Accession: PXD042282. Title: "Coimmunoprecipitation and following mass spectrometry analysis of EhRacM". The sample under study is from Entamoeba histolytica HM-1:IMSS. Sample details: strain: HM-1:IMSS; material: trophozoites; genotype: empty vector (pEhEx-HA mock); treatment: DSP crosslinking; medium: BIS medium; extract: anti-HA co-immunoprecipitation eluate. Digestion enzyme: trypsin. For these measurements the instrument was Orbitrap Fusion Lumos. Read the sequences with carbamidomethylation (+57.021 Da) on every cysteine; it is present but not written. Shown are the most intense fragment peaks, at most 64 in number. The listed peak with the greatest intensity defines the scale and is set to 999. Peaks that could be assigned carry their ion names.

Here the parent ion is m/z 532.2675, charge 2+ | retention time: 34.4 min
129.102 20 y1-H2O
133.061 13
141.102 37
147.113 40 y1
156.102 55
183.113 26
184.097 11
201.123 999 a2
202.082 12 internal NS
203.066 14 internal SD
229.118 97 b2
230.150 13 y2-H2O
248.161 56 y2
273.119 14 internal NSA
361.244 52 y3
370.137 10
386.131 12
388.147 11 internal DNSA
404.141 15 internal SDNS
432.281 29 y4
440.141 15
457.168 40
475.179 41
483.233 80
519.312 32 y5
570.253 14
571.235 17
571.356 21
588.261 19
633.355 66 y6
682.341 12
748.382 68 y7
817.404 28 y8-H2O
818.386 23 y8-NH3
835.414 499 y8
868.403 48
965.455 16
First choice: DISDNSALTK
Estimated confidence: almost certain
Molecular formula: C43H74N12O19; Calculated mass: 1062.5193 Da; Precursor mass error: +1.1 ppm; Explained intensity: 81%; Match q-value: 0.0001; Precursor neutral mass: 1062.520 Da; Order not shown by the fragments: D1-I2